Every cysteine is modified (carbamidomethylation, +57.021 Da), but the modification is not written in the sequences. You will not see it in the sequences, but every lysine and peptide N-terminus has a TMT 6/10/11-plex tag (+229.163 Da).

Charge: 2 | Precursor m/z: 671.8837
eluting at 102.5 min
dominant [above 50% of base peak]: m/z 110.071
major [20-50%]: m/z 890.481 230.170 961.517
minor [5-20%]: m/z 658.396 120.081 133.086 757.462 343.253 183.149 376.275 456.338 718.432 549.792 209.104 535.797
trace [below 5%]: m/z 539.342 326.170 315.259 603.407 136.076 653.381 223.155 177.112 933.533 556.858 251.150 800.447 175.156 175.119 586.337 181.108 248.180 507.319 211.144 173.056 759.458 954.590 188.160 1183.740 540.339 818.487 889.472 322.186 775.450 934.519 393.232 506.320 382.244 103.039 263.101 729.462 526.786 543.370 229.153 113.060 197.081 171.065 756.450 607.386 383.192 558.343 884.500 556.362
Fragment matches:
| m/z | ion |
|---|---|
| 382.244 | y3 +HIL |
| 343.253 | b1 +L |
| 456.338 | b2 +L |
| 603.407 | b3 +F |
| 718.432 | b4 +D |
| 775.450 | b5 +G |
| 890.481 | b6 +D |
| 961.517 | b7 +A |
| 549.792 | b8²⁺ +H |
| 315.259 | a1 |
| 173.056 | int DG |
| 181.108 | int AH-CO |
| 209.104 | int AH |
| 223.155 | int HI-CO |
| 251.150 | int HI |
| 263.101 | int FD |
| 322.186 | int AHI |
| 110.071 | imm(H) |
| 120.081 | imm(F) |
| 230.170 | intact tag |
Putative peptide: LLFDGDAHIL
Certainty: very high
PTMs: only the fixed ones; Molecular formula: C60[13C]4H100N13[15N]O17; Mass error: +2.5 ppm; Cleavages seen: 8 of 9; Protein: Fc gamma binding protein (FCGBP, A0A3Q2I7S8); Position in protein: 2259-2268; Precursor neutral mass: 1341.753 Da; Peptide ends: one end was not made by the enzyme; Residues whose order the peaks leave open: none

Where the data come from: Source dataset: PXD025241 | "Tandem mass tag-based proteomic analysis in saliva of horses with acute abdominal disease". Sample from Equus caballus. The study asks how the salivary proteome of horses changes with acute abdominal disease, to find possible biomarkers. Saliva from diseased horses and healthy horses was labelled with TMT 6-plex and run in multiplexed sets, each containing a pooled internal standard. Conditions of this sample: material: saliva; mixed conditions: acute abdominal disease and healthy horses with pooled internal standard. Proteins were subjected to digestion with trypsin. MS/MS acquired on Q Exactive Plus.